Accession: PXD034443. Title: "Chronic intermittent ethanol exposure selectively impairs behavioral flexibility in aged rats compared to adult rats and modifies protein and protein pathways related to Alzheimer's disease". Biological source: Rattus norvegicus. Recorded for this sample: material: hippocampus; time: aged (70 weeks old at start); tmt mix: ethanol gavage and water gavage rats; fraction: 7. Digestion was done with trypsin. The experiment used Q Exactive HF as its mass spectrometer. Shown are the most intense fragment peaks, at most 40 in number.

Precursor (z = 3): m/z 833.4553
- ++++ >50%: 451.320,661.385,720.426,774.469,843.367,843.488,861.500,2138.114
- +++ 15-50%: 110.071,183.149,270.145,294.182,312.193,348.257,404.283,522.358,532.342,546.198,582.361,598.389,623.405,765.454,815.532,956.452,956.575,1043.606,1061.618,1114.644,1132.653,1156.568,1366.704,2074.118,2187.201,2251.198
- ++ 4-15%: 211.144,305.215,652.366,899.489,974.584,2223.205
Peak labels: 546.198 (y4); 843.367 (y7 +PTV); 956.452 (y8 +L); 1156.568 (y10 +TV); 1366.704 (y12 +PL); 404.283 (b1 +(tmtpro)-V); 532.342 (b2 +Q); 661.385 (b3 +E); 774.469 (b4 +L); 861.500 (b5 +S); 974.584 (b6 +L); 1061.618 (b7 +S); 1132.653 (b8 +A); 843.488 (b5-H2O); 956.575 (b6-H2O); 1043.606 (b7-H2O); 1114.644 (b8-H2O); 183.149 (PL-CO internal); 211.144 (PL internal); 294.182 (PLT-H2O internal); 312.193 (PLT internal); 110.071 (Imm-H); 305.215 (whole tag)
Candidate: (tmtpro)-VQELSLSAPLTVLPTVTC(cam)EH
Conf.: high
Mods: a TMTpro tag on the N-terminus and carbamidomethylation on C18 | Molecular formula: C104[13C]7H185N25[15N]2O35S | Precursor error: +0.7 ppm | Cleavages seen: 12 of 19 | Protein: Cystathionine beta-synthase (Cbs, P32232) | Position in protein: 410-429 | Protein's organism: Rattus norvegicus | Peptide ends: one end was not made by the enzyme | Residues whose order the peaks leave open: P9-L10, T11-V12, P14-V16, T17-H20